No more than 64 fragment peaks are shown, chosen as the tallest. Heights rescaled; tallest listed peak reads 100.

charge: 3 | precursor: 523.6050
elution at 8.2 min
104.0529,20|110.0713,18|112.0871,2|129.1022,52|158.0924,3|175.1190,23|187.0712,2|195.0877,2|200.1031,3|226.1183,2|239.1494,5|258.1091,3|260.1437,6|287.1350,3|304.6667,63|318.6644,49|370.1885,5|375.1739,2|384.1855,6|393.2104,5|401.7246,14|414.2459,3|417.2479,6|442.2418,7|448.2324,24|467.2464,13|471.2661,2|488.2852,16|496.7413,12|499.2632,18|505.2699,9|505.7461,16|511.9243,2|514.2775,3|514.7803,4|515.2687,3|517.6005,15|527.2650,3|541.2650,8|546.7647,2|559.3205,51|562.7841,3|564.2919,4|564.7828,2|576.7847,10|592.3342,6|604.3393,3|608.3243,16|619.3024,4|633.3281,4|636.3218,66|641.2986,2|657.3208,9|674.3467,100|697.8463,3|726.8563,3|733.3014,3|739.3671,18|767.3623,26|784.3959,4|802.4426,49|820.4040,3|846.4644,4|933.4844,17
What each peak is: 175.1190 -> y1 +R, 417.2479 -> y3 +IE, 488.2852 -> y4 +A, 559.3205 -> y5 +A, 674.3467 -> y6 +D, 802.4426 -> y7 +K, 401.7246 -> y7++, 933.4844 -> y8 +M, 467.2464 -> y8++, 657.3208 -> y12++, 442.2418 -> b4, 499.2632 -> b5 +G, 636.3218 -> b6 +H, 318.6644 -> b6++, 767.3623 -> b7 +M, 384.1855 -> b7++, 448.2324 -> b8++ +K, 505.7461 -> b9++ +D, 541.2650 -> b10++ +A, 576.7847 -> b11++ +A, 633.3281 -> b12++ +I, 697.8463 -> b13++ +E, 158.0924 -> y1-NH3, 287.1350 -> y2-NH3, 393.2104 -> y7-NH3++, 527.2650 -> y9-NH3++, 726.8563 -> y13-NH3++, 239.1494 -> b2-NH3, 496.7413 -> b9-H2O++, 414.2459 -> a4, 471.2661 -> a5, 608.3243 -> a6, 739.3671 -> a7, 517.6005 -> precursor-H2O+++, 187.0712 -> internal GE, 195.0877 -> internal GH, 258.1091 -> internal DAA, 260.1437 -> internal MK, 104.0529 -> immonium M, 110.0713 -> immonium H, 112.0871 -> immonium R-NH3
Candidate sequences:
#1 VRGEGHMKDAAIER [confident, 99%]
PTMs: none
Molecular formula: C64H109N23O21S
Theoretical neutral mass: 1567.7889 Da
Precursor error: +2.7 ppm
Matched intensity: 78%
Cleavages seen: 11 of 13
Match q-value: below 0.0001
Protein match: Cell division protein FtsA (ftsA, B2ULV3)
Order taken from the database: V1-R2, G3-E4

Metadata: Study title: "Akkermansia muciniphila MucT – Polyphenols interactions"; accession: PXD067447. Species of origin: Akkermansia muciniphila ATCC BAA-835. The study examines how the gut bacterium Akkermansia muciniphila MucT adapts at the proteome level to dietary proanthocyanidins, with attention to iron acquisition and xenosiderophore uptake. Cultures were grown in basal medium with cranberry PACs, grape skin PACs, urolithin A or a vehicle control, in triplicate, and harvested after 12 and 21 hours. Cleaved with trypsin. The measurements used Orbitrap Exploris 480 as the mass spectrometer and HCD for fragmentation.